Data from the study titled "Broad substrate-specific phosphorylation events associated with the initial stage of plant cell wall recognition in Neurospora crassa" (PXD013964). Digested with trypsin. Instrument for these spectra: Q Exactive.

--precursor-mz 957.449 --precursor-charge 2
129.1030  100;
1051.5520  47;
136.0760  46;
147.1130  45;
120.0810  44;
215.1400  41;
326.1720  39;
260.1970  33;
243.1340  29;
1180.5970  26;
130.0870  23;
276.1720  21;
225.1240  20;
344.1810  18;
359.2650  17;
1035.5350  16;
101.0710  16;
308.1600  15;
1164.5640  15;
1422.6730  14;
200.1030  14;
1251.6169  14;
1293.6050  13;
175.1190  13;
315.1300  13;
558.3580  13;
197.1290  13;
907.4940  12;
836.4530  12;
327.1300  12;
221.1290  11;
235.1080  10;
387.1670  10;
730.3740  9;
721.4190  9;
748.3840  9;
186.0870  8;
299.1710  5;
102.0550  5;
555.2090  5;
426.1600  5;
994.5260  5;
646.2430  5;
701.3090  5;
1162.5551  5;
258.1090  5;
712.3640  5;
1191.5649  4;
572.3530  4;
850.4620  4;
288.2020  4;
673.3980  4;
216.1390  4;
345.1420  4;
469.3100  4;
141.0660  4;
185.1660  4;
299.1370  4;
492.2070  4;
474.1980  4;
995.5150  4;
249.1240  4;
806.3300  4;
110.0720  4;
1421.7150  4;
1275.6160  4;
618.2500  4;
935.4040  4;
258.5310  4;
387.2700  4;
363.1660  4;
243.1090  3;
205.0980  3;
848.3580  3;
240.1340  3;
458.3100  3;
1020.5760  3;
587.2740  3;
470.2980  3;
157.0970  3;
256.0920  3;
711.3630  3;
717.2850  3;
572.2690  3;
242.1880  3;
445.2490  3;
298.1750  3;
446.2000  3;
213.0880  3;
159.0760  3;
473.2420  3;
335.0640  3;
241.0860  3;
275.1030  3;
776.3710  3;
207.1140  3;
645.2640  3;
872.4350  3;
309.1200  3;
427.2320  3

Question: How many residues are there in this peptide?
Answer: Number of residues: 19.

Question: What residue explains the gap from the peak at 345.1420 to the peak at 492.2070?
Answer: The spacing comes out at 147.0650. That corresponds to phenylalanine (F), residue mass 147.0684.

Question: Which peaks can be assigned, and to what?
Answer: 175.1190 is y1+ +R; 288.2020 is y2+ +L; 387.2700 is y3+ +V; 458.3100 is y4+ +A; 572.3530 is y5+ +N; 673.3980 is y6+ +T; 836.4530 is y7+ +Y; 907.4940 is y8+ +A; 994.5260 is y9+ +S; 1051.5520 is y10+ +G; 1180.5970 is y11+ +E; 1251.6169 is y12+ +A; 1422.6730 is y14+ +GN; 345.1420 is b4+; 492.2070 is b5+ +F; 776.3710 is y15-H2O++; 327.1300 is b4-H2O+; 474.1980 is b5-H2O+; 645.2640 is b7-H2O+; 646.2430 is b7-NH3+; 717.2850 is b8-NH3+; 101.0710 is a2+; 243.1090 is GNA internal; 258.1090 is AEG internal; 315.1300 is NAE internal; 102.0550 is E immonium; 120.0810 is F immonium; 136.0760 is Y immonium

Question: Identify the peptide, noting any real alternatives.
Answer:
#1 AGTDFGNAEGSAYTNAVLR 0.99